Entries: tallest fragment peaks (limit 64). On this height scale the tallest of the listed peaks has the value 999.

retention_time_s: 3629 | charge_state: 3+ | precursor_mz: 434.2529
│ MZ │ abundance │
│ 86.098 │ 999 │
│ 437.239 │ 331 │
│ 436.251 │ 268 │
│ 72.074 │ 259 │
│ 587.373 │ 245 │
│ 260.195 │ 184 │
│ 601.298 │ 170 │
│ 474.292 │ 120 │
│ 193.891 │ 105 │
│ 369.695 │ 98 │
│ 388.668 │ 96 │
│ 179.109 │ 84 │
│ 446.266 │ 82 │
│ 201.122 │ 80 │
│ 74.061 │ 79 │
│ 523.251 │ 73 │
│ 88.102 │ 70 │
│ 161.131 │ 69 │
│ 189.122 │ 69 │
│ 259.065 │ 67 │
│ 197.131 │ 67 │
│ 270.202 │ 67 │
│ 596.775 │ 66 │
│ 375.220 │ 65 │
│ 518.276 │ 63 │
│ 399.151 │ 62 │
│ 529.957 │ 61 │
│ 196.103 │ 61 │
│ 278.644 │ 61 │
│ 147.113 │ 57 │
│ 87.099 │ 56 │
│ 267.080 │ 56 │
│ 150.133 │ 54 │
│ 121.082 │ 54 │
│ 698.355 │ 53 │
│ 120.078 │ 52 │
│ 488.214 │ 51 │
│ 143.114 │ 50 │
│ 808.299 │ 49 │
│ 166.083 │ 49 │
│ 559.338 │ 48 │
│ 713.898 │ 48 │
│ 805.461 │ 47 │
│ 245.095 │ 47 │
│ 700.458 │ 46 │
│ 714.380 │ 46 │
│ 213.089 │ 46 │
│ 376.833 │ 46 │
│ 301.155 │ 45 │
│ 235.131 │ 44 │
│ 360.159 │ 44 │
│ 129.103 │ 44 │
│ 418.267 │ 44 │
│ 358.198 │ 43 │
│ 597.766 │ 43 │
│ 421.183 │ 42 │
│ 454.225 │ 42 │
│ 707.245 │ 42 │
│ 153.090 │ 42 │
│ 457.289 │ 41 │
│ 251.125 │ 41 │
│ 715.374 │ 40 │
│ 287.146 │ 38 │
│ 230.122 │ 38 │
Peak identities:
m/z 147.11: y1 +K
m/z 74.06: y1++
m/z 260.20: y2 +L
m/z 375.22: y3 +D
m/z 474.29: y4 +V
m/z 587.37: y5 +L
m/z 700.46: y6 +L
m/z 360.16: b3 +FPD
m/z 488.21: b4 +Q
m/z 601.30: b5 +L
m/z 714.38: b6 +L
m/z 129.10: y1-H2O
m/z 358.20: y3-NH3
m/z 179.11: y3-H2O++
m/z 86.10: imm L/I
m/z 120.08: imm F
ID: FPDQLLLVDLK (confident)
Modifications: none; Precursor error: -5.3 ppm; Species: Methylotuvimicrobium alcaliphilum; Observed mass: 1299.737 Da

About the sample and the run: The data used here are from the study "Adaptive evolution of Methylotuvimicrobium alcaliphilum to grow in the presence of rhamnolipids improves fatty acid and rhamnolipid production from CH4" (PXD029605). This sample is of Methylotuvimicrobium alcaliphilum 20Z origin. The study asks how a Methylotuvimicrobium alcaliphilum strain adapted by laboratory evolution to tolerate rhamnolipids differs from its parent when grown on methane without rhamnolipids. The wild-type and adapted (DASS) strains were grown in triplicate in Pi medium under methane–air, and cells were harvested at 24 and 48 h for whole-proteome analysis. Proteomic results were combined with metabolite and fatty acid measurements. Recorded for this sample: material: cells; medium: Pi medium with methane. Peptides were produced with trypsin as the protease. Instrument used: 6550 iFunnel Q-TOF LC/MS.